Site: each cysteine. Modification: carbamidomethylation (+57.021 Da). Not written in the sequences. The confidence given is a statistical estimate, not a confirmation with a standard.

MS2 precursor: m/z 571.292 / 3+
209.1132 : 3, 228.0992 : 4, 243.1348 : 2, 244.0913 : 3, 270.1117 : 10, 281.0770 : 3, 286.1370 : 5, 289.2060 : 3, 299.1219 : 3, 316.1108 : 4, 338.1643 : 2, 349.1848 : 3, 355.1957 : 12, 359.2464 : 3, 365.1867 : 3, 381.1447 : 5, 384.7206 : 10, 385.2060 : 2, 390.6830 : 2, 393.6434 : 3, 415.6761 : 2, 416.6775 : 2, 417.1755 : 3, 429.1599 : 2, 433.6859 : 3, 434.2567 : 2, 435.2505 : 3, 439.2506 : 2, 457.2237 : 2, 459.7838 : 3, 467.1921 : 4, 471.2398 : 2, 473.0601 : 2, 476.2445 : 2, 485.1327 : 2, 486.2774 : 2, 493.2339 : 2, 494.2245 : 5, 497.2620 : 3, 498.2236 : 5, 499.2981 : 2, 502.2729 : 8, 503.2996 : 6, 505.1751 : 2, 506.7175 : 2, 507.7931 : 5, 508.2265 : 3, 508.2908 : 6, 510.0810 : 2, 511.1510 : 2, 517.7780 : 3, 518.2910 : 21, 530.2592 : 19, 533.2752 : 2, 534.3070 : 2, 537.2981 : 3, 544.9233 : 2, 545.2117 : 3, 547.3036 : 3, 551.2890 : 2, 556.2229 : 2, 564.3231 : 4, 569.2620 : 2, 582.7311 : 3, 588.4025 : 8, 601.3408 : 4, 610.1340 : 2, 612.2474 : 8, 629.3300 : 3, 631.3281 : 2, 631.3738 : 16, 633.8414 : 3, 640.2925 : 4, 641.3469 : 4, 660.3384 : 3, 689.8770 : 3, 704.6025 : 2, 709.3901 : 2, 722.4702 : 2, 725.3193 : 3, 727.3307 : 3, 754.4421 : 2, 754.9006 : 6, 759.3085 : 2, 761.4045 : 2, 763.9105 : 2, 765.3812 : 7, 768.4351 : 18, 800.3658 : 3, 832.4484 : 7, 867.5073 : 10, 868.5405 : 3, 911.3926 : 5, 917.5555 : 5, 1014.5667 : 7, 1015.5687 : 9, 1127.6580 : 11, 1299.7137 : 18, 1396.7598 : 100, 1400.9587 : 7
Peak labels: {"518.29": "y4", "631.37": "y5", "768.44": "y6", "384.72": "y6^2", "867.51": "y7", "434.26": "y7^2", "1014.57": "y8", "507.79": "y8^2", "1127.66": "y9", "564.32": "y9^2", "1299.71": "y11", "1396.76": "y12", "316.11": "b3", "641.35": "y11-H2O^2", "689.88": "y12-H2O^2", "754.90": "y13-NH3^2", "243.13": "IE internal", "286.14": "GDI internal", "530.26": "PGDIF internal", "629.33": "PGDIFV internal"}
Sequence: DAEPGDIFVHIETLR (high, 99%)
Mods: none
Calculated monoisotopic mass: 1710.8577 Da
Explained intensity: 49%
Bonds covered: 8 of 14
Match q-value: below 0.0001
Taxon: Caulobacter vibrioides
Observed mass: 1710.854 Da
Residues the ladder does not order: D1-E3, G5-D6, E12-R15

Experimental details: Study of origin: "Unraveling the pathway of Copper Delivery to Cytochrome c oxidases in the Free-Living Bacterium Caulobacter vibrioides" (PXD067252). In terms of species, the sample is from Caulobacter vibrioides NA1000. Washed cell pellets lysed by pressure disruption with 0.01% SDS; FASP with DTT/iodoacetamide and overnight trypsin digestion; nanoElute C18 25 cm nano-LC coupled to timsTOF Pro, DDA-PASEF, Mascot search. For digestion, trypsin was used. The mass spectrometer used for acquisition was timsTOF Pro.